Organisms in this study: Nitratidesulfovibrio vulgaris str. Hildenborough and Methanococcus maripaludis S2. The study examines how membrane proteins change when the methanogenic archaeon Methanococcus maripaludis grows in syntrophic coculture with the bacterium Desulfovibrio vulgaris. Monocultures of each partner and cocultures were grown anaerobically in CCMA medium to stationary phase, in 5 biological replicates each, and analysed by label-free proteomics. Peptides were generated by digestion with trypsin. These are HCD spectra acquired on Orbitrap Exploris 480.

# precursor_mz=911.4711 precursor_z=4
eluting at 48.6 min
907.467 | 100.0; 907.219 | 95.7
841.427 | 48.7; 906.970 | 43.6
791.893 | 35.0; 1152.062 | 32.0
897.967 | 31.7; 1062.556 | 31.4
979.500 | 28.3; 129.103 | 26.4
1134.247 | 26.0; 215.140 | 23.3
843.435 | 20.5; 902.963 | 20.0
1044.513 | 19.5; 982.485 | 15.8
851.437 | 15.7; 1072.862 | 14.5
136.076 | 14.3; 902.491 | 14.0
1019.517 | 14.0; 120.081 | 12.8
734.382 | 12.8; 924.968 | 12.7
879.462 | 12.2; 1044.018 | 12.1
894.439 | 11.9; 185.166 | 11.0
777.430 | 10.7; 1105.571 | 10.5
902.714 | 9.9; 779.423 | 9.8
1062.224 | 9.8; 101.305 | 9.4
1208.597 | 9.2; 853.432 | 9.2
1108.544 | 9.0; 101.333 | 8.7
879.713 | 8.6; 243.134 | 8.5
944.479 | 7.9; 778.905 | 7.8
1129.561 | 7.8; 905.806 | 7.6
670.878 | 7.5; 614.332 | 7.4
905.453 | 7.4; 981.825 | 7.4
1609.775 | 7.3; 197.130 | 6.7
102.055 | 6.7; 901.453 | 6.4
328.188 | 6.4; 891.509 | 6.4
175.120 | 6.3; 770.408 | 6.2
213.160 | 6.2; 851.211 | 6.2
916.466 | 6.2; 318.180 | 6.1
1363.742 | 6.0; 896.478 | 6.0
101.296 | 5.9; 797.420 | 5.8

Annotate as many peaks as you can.
m/z 175.120: y1
m/z 734.382: y12^2+
m/z 791.893: y13^2+
m/z 841.427: y14^2+
m/z 897.967: y15^2+
m/z 979.500: y16^2+
m/z 1044.018: y17^2+
m/z 1108.544: y18^2+
m/z 1152.062: y19^2+
m/z 1208.597: y20^2+
m/z 981.825: y24^3+
m/z 1019.517: y25^3+
m/z 1062.224: y26^3+
m/z 1134.247: y28^3+
m/z 243.134: b2
m/z 614.332: b10^2+
m/z 670.878: b11^2+
m/z 778.905: b13^2+
m/z 843.435: b14^2+
m/z 924.968: b15^2+
m/z 916.466: b23^3+
m/z 770.408: b13-NH3^2+
m/z 102.055: a1
m/z 215.140: a2
m/z 906.970: p-H2O^4+
m/z 907.219: p-NH3^4+
m/z 185.166: int LV-CO
m/z 213.160: int LV
m/z 328.188: int LVD
m/z 136.076: imm. Y
m/z 907.467: p-NH3^4+ 13C
m/z 1044.513: y17^2+ 13C
m/z 1062.556: y26^3+ 13C

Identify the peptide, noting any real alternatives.
  ELSEKILREEISEEYLVDEIISETTRAYER | firm, 99%